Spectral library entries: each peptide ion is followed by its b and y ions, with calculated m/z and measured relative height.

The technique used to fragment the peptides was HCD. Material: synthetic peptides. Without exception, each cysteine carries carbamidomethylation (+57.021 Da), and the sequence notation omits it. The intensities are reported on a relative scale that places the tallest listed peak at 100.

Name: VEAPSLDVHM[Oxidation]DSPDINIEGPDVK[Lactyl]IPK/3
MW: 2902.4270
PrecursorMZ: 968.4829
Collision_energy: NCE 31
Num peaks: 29
147.113 23 y(1)
229.118 100 b(2)
244.166 69 y(2)
300.155 27 b(3)
357.250 8 y(3)
434.761 6 y(7)^2
527.793 4 y(9)^2
557.366 12 y(4)
656.434 8 y(5)
755.330 10 b(14)^2
771.461 7 y(6)
803.938 2 y(14)^2
811.420 5 b(8)
868.514 19 y(7)
868.893 10 b(16)^2
925.535 78 y(8)
948.479 3 b(9)
989.957 10 b(18)^2
1054.578 46 y(9)
1154.062 11 y(20)^2
1167.662 11 y(10)
1210.541 4 b(11)
1281.705 9 y(11)
1297.573 4 b(12)
1302.647 20 y(23)^2
1394.626 2 b(13)
1394.789 2 y(12)
1509.653 11 b(14)
1736.780 10 b(16)

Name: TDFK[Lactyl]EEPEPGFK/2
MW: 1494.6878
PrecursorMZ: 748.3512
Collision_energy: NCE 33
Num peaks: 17
147.113 11 y(1)
217.082 17 b(2)
294.181 17 y(2)
351.203 4 y(3)
364.150 4 b(3)
448.255 100 y(4)
564.266 6 b(4)
566.780 4 y(9)^2
577.298 2 y(5)
640.314 3 y(10)^2
674.351 50 y(6)
675.298 2 b(11)^2
803.393 18 y(7)
932.436 47 y(8)
1132.552 24 y(9)
1279.620 6 y(10)
1394.647 2 y(11)

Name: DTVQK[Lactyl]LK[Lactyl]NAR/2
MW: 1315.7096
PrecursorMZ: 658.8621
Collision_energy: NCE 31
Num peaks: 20
175.119 44 y(1)
217.082 49 b(2)
246.156 28 y(2)
316.150 16 b(3)
337.203 3 y(5)^2
360.199 51 y(3)
437.261 5 y(6)^2
444.209 17 b(4)
501.291 13 y(7)^2
550.825 4 y(8)^2
560.315 73 y(4)
601.349 4 y(9)^2
644.325 17 b(5)
673.399 100 y(5)
757.409 3 b(6)
873.515 89 y(6)
957.525 2 b(7)
1001.574 88 y(7)
1100.642 20 y(8)
1142.605 1 b(9)

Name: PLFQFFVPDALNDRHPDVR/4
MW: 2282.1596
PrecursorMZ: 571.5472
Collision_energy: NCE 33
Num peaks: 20
175.119 10 y(1)
211.144 9 b(2)
243.637 6 y(4)^2
274.187 87 y(2)
358.213 6 b(3)
390.217 5 y(6)^2
398.211 3 y(10)^3
468.904 19 y(12)^3
486.267 24 y(4)
486.271 24 b(4)
504.752 3 y(8)^2
561.294 4 y(9)^2
596.813 26 y(10)^2
623.326 3 y(5)
633.340 34 b(5)
654.326 17 y(11)^2
702.853 100 y(12)^2
752.387 8 y(13)^2
780.408 19 b(6)
825.921 4 y(14)^2

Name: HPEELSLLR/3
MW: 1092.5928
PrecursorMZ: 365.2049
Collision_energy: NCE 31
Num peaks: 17
175.119 50 y(1)
201.147 4 y(3)^2
235.119 42 b(2)
244.663 5 y(4)^2
247.106 9 b(4)^2
288.203 68 y(2)
301.205 2 y(5)^2
364.162 11 b(3)
401.287 62 y(3)
403.706 1 b(7)^2
460.248 1 b(8)^2
488.319 100 y(4)
493.204 66 b(4)
601.403 3 y(5)
606.288 43 b(5)
693.320 11 b(6)
806.404 1 b(7)

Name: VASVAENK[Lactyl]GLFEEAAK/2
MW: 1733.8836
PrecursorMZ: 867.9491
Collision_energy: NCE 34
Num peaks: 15
147.113 39 y(1)
171.113 55 b(2)
218.150 16 y(2)
258.145 84 b(3)
289.187 24 y(3)
418.230 13 y(4)
547.272 23 y(5)
694.341 42 y(6)
759.378 21 b(14)^2
807.425 12 y(7)
864.446 100 y(8)
1064.562 30 y(9)
1178.605 42 y(10)
1307.648 37 y(11)
1378.685 53 y(12)

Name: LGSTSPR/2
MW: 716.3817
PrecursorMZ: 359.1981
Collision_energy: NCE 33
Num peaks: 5
171.113 1 b(2)
175.119 100 y(1)
258.145 2 b(3)
272.172 3 y(2)
359.204 36 y(3)